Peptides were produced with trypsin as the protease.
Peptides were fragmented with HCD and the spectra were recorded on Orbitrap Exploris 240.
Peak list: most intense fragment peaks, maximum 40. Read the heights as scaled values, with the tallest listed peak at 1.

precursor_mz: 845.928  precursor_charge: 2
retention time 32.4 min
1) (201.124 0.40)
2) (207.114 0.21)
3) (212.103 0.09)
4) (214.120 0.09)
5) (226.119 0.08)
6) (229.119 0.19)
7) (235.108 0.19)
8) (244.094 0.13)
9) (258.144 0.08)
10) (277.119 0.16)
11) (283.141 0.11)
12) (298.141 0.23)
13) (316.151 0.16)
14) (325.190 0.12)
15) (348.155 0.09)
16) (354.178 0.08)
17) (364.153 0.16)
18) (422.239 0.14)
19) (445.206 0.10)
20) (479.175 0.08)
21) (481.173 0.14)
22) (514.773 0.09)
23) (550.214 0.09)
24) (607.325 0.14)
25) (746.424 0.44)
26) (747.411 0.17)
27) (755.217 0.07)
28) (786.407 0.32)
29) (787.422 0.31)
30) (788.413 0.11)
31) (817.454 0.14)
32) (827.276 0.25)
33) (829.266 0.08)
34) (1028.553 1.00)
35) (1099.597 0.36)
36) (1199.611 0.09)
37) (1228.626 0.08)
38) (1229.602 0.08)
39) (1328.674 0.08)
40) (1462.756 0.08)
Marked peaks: 422.239 = y(3); 746.424 = y(6); 817.454 = y(7); 1028.553 = y(9); 514.773 = y(9)(2+); 1099.597 = y(10); 1228.626 = y(11); 1462.756 = y(13); 788.413 = y(14)(2+); 229.119 = b(2); 316.151 = b(3); 258.144 = y(2)-NH3; 298.141 = b(3)-H2O; 445.206 = b(4)-H2O; 201.124 = a(2); 207.114 = internal-SF-CO; 212.103 = internal-PN; 226.119 = internal-PQ; 235.108 = internal-SF; 277.119 = internal-FE; 283.141 = internal-APN; 325.190 = internal-PQV; 348.155 = internal-FEA; 354.178 = internal-APNA; 364.153 = internal-SFE; 607.325 = internal-PNAPQV
Possible peptides: {"DISFEAPNAPQVFQK": "99%"}
Modifications: none
Chemical formula: C77H115N19O24
Calculated mass: 1689.8362 Da
Explained intensity: 72%
Bonds covered: 9 of 14